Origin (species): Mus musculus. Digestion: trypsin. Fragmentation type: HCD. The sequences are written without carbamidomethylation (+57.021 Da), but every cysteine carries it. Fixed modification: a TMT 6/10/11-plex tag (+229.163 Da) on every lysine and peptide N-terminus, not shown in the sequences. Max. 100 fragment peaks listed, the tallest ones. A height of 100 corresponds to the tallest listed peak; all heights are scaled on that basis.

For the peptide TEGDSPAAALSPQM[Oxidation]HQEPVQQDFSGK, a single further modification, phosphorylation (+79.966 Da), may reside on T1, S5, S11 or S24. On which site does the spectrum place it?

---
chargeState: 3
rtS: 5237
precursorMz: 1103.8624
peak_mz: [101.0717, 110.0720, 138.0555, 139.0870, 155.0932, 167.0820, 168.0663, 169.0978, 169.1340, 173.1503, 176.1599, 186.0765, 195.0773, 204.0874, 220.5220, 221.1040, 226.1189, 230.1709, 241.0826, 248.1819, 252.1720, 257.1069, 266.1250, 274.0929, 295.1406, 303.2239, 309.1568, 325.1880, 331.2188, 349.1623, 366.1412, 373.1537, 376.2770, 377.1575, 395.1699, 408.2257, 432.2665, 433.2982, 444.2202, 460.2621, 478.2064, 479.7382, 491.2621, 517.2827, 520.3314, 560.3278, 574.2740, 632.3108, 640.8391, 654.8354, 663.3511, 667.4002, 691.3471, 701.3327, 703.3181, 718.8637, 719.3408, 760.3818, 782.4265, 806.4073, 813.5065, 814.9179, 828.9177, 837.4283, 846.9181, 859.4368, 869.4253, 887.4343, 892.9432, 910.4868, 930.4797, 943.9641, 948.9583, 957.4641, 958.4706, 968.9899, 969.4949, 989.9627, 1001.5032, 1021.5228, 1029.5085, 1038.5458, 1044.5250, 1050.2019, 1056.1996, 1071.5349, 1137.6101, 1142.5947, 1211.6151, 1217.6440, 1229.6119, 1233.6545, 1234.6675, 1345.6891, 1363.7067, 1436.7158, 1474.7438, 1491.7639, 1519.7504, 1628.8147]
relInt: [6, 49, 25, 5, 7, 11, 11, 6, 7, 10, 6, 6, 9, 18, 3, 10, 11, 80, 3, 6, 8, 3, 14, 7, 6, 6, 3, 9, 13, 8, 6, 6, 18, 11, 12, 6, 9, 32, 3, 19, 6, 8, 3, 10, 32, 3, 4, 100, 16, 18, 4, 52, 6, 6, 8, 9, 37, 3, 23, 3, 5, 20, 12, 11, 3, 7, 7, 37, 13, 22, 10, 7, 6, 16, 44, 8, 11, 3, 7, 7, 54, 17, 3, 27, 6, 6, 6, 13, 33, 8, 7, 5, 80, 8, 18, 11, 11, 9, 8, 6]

Modification at S11 explains b7 at 887.4343, b8 at 958.4706 and b9 at 1029.5085; modification at S5 does not. A modification at S11 accounts for b4 at 632.3108, b8 at 958.4706 and b9 at 1029.5085, whereas one at T1 does not. The observation of y3 at 520.3314, y4 at 667.4002 and y9 at 1234.6675 is consistent with S11 and inconsistent with S24. It sits on S11: TEGDSPAAALS[Phospho]PQM[Oxidation]HQEPVQQDFSGK.

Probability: 0.99
Peak identities: 101.0717 immonium Q, 110.0720 immonium H, 169.0978 internal PA, 226.1189 internal PQ, 230.1709 whole tag, 266.1250 internal HQ, 303.2239 a1, 325.1880 internal PVQ, 331.2188 b1, 373.1537 internal PQM[Oxidation], 376.2770 y1, 377.1575 internal HQE-H2O, 395.1699 internal HQE, 432.2665 a2, 433.2982 y2, 460.2621 b2, 517.2827 b3, 520.3314 y3, 632.3108 b4, 667.4002 y4, 691.3471 a5, 701.3327 b5-H2O, 719.3408 b5, 782.4265 y5, 806.4073 y12-NH3^2, 814.9179 y12^2, 859.4368 a7, 869.4253 b7-H2O, 887.4343 b7, 910.4868 y6, 930.4797 a8, 958.4706 b8, 1021.5228 y7-NH3, 1029.5085 b9, 1038.5458 y7, 1137.6101 y8, 1142.5947 b10, 1211.6151 b11-H3PO4, 1217.6440 y9-NH3, 1234.6675 y9, 1345.6891 y10-H2O, 1363.7067 y10, 1436.7158 b13-H3PO4, 1474.7438 y11-NH3, 1491.7639 y11, 1628.8147 y12